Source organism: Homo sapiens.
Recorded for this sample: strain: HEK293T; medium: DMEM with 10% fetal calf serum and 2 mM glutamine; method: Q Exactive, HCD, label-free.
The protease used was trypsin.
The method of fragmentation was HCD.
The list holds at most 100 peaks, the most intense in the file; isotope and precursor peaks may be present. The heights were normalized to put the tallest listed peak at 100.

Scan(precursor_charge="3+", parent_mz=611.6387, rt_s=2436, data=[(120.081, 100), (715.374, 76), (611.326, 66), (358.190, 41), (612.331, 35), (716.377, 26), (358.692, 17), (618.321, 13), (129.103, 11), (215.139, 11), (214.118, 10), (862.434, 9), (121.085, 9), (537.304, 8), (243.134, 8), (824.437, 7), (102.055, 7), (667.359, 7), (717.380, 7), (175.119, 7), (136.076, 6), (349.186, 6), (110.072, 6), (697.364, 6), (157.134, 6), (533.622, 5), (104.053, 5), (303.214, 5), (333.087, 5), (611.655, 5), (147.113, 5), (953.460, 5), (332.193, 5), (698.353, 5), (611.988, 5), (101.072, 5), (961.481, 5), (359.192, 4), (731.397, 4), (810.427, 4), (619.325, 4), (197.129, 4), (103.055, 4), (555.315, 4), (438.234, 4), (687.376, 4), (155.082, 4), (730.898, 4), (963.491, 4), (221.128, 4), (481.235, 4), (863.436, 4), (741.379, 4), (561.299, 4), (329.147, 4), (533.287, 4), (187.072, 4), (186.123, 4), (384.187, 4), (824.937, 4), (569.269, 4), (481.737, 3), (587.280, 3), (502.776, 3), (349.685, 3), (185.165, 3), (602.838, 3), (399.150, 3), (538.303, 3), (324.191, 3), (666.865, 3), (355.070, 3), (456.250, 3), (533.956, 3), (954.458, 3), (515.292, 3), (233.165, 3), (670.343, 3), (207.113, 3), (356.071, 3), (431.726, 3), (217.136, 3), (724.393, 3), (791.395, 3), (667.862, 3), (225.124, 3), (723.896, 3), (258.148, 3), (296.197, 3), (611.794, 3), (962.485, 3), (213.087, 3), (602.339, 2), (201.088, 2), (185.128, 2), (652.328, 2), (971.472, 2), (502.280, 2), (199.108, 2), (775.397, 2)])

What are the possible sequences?
1) ELVNVDAETFPGTQGQK, firm, 99%

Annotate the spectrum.
101.07 immonium Q; 102.06 a1; 120.08 immonium F; 121.09 immonium F 13C; 129.10 y1-H2O; 147.11 y1; 155.08 internal PG; 186.12 internal VN-CO; 187.07 internal DA; 201.09 internal AE; 214.12 internal VN; 215.14 a2; 225.12 b2-H2O; 243.13 b2; 258.15 y2-NH3; 324.19 b3-H2O; 329.15 internal NVD; 332.19 y3; 349.19 y7-H2O 2+; 349.69 y7-H2O 2+ 13C; 358.19 y7 2+; 358.69 y7 2+ 13C; 359.19 y7 2+ 13C2; 384.19 internal PGTQ; 431.73 y8 2+; 438.23 b4-H2O; 456.25 b4; 537.30 b5-H2O; 538.30 b5-H2O 13C; 555.32 b5; 561.30 y5; 569.27 internal PGTQGQ; 618.32 y6; 619.33 y6 13C; 652.33 b6-H2O; 670.34 b6; 697.36 y7-H2O; 698.35 y7-NH3; 715.37 y7; 716.38 y7 13C; 717.38 y7 13C2; 741.38 b7; 862.43 y8; 863.44 y8 13C; 953.46 b9-H2O; 954.46 b9-H2O 13C; 963.49 y9; 971.47 b9

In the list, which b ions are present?
b2, b4, b5, b6, b7 and b9.

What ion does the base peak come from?
m/z 120.081 is immonium F: the immonium ion of phenylalanine.